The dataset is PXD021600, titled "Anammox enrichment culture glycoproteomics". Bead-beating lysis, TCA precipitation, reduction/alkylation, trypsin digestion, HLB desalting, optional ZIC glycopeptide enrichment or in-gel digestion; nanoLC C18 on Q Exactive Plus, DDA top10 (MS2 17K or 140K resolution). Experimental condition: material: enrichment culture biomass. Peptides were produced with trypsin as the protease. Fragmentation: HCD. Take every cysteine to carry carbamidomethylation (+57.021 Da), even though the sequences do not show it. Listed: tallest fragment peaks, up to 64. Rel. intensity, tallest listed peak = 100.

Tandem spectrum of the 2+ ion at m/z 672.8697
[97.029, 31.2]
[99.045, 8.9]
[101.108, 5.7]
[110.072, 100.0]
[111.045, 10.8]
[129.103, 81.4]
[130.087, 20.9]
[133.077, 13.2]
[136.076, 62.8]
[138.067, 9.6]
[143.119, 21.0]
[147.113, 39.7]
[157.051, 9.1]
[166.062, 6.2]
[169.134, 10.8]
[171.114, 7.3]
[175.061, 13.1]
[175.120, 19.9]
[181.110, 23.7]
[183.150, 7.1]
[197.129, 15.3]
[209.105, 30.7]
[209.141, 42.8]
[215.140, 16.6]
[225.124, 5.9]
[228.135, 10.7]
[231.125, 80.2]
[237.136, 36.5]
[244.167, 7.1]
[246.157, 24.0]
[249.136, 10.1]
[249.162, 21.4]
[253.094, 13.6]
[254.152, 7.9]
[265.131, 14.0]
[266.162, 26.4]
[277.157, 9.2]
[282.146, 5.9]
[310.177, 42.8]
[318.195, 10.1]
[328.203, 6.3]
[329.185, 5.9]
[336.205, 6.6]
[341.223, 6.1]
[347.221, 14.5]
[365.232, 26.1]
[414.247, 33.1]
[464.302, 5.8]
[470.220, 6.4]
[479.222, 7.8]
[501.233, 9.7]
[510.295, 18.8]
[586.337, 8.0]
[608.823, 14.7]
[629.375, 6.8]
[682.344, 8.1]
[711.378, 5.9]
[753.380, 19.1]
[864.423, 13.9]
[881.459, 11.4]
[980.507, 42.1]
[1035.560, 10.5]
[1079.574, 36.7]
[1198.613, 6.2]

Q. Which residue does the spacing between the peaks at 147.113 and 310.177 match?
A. The distance between the peaks is 163.064, which fits the residue mass of tyrosine (Y), 163.063.

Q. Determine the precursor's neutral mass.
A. Computed: 1343.725 Da. Method: (m/z − 1.00728) × 2.

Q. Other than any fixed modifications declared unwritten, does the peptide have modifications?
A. No modification to report.

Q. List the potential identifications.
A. KHVVQAGDSLYK
Confidence in the match: secure
Other possibilities: none found

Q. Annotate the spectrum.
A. [(101.11, "a1"), (110.07, "H immonium"), (129.10, "y1-H2O"), (130.09, "y1-NH3"), (136.08, "Y immonium"), (147.11, "y1"), (209.14, "int. HV-CO"), (228.14, "int. VQ"), (237.14, "int. HV"), (249.14, "b2-NH3"), (249.16, "int. LY-CO"), (266.16, "b2"), (277.16, "int. LY"), (310.18, "y2"), (336.21, "int. HVV"), (347.22, "b3-H2O"), (365.23, "b3"), (464.30, "b4"), (510.30, "y4"), (608.82, "y11(2+)"), (682.34, "y6"), (753.38, "y7"), (864.42, "y8-NH3"), (980.51, "y9"), (1035.56, "b10"), (1079.57, "y10"), (1198.61, "b11")]

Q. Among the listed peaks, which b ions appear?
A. b2, b3, b4, b10 and b11.

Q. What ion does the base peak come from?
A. For m/z 110.072, the assignment is H immonium: the immonium ion of histidine.